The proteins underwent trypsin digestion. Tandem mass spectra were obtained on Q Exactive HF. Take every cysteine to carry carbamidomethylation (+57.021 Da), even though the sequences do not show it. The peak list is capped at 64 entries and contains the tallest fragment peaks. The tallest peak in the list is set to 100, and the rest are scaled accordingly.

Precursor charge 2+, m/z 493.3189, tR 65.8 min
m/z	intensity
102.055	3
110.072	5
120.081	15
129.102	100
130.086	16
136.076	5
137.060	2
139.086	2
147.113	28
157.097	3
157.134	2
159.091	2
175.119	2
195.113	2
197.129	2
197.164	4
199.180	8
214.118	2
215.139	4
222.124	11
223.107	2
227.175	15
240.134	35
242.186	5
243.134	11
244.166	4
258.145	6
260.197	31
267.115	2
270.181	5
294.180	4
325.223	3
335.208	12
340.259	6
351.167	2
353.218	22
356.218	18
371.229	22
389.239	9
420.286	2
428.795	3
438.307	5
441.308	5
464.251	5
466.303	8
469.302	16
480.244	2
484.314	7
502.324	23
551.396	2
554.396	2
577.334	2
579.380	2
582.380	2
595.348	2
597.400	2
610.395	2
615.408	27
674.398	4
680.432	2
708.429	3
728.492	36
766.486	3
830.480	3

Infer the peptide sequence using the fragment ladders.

The precursor ion (m/z 493.3189, charge 2+) has a neutral mass of 984.623 Da.

From the C-terminus, the y series, with water plus one proton (19.018) as its origin:
y1 147.113: +128.095 = K
y2 260.197: +113.084 = L/I
y3 389.239: +129.042 = E
y4 502.324: +113.085 = L/I
y5 615.408: +113.084 = L/I
y6 728.492: +113.084 = L/I
Interval from the last y ion to the full peptide (MH+): 257.14 = a mass that would fit E + K, or R + T

With a proton (1.007) as the starting point, the b ladder from the N-terminus reads:
b2 258.145: +257.138 = a mass that would fit E + K, or R + T
b3 371.229: +113.084 = L/I
b4 484.314: +113.085 = L/I
b5 597.400: +113.086 = L/I
The gap from the last b ion to the whole peptide (MH+, less water) is 370.22, which corresponds to a gap, not read here

What the steps support is [257.138]LLLELK; they leave the rest open. Each L may be isoleucine.

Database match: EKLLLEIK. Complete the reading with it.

257.138: EK, 257.138 by calculation
Calculated mass 984.622 Da; observed 984.623 Da.

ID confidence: 99%
Fragment matches: 147.113 [y(1)] | 260.197 [y(2)] | 389.239 [y(3)] | 502.324 [y(4)] | 615.408 [y(5)] | 728.492 [y(6)] | 428.795 [y(7) 2+] | 258.145 [b(2)] | 371.229 [b(3)] | 484.314 [b(4)] | 597.400 [b(5)] | 129.102 [y(1)-H2O] | 130.086 [y(1)-NH3] | 242.186 [y(2)-H2O] | 420.286 [y(7)-NH3 2+] | 240.134 [b(2)-H2O] | 353.218 [b(3)-H2O] | 466.303 [b(4)-H2O] | 708.429 [b(6)-H2O] | 102.055 [a(1)] | 199.180 [int. LL-CO] | 215.139 [int. LE-CO] | 227.175 [int. LL] | 243.134 [int. LE] | 340.259 [int. LLL] | 356.218 [int. LLE] | 469.302 [int. LLLE]